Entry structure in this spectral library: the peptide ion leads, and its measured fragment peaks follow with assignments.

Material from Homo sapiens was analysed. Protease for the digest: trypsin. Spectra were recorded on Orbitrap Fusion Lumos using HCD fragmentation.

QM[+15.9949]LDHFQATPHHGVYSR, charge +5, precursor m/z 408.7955
110.071 71 immonium H
112.087 8 immonium R-NH3
115.087 7
116.071 4
120.081 27 immonium F
128.107 5
129.091 4
129.102 28
130.087 8
131.119 4
133.043 4
136.076 54 immonium Y
138.066 3
143.118 10
147.113 17
155.118 5
158.093 7 y1-NH3
166.061 7
167.082 7
169.098 3
169.134 3
173.093 4
173.128 100
175.119 40 y1
183.113 11
185.128 4
195.074 17
197.128 4
200.140 5
201.124 15
207.123 8
208.108 14
213.088 4
213.111 5 y3++
223.083 3
228.134 5
235.119 25
237.124 6
239.114 6
246.156 4
250.641 4
259.075 8 b2-NH3
262.151 24 y2
267.116 4
272.174 6
276.137 4
277.675 3
279.161 11
304.170 3
318.161 4 y8+++
346.150 5
359.688 10 y6++
360.141 3
376.705 8
390.231 18
394.679 4 b6++
399.235 18
400.208 7
400.703 6
401.200 4
418.193 6
425.211 24 y3
428.214 6 y7++
432.741 4
433.212 9
438.758 9
447.762 9
448.214 4
449.699 5 b7-H2O++
460.288 12
467.733 4 y8-H2O++
476.741 7 y8++
483.244 3
493.780 4
494.276 10
502.787 20
503.280 24
513.742 18
528.264 4
544.261 4
554.344 12
559.354 13
560.253 5
581.307 15 y5
590.293 8
602.366 6
621.295 12
645.375 4
660.405 29
670.361 4
701.341 3 y6-NH3
712.339 4
715.343 4
716.392 4
717.387 5
718.362 23 y6
752.399 7
779.453 4
797.467 19
894.521 4
Probability: 0.99